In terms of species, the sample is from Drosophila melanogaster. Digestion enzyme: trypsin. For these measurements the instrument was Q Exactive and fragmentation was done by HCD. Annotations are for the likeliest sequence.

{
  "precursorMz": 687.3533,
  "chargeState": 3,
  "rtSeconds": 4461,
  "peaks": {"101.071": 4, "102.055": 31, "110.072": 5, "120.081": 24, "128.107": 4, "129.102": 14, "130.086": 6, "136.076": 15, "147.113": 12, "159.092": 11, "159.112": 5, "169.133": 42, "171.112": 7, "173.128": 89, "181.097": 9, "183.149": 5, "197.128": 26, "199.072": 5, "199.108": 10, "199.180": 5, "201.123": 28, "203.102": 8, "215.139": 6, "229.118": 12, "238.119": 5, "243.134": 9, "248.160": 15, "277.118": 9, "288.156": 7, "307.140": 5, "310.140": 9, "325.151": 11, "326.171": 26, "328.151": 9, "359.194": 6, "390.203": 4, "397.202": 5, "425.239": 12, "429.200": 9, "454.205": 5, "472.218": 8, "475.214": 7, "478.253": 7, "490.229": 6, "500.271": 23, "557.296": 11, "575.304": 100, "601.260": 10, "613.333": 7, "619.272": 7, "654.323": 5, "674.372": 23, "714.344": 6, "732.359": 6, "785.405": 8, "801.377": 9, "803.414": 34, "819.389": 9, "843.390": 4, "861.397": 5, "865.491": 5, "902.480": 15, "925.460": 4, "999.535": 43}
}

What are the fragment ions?
147.11 = y1; 248.16 = y2; 478.25 = y4; 575.30 = y5; 674.37 = y6; 803.41 = y7; 902.48 = y8; 999.54 = y9; 500.27 = y9^2; 201.12 = b2; 288.16 = b3; 819.39 = b8; 129.10 = y1-H2O; 130.09 = y1-NH3; 359.19 = y3-H2O; 557.30 = y5-H2O; 785.41 = y7-H2O; 801.38 = b8-H2O; 173.13 = a2; 169.13 = PV-CO internal; 171.11 = PT-CO internal; 181.10 = PT-H2O internal; 197.13 = PV internal; 199.11 = PT internal; 215.14 = EL-CO internal; 229.12 = VE internal; 243.13 = EL internal; 277.12 = FE internal; 310.14 = PTE-H2O internal; 326.17 = EPV internal; 328.15 = PTE internal; 390.20 = FEL internal; 425.24 = PVEV internal; 429.20 = PTET internal; 102.06 = imm(E); 120.08 = imm(F)

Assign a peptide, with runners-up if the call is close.
* SISGPTFELEPVEVPTETK [99%]

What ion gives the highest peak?
Assignment for m/z 575.304: y5, i.e. the last 5 residues (PTETK), charge 1+.

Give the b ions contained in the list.
b2, b3 and b8.

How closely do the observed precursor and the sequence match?
Theoretical m/z 687.3526; mass error +0.9 ppm.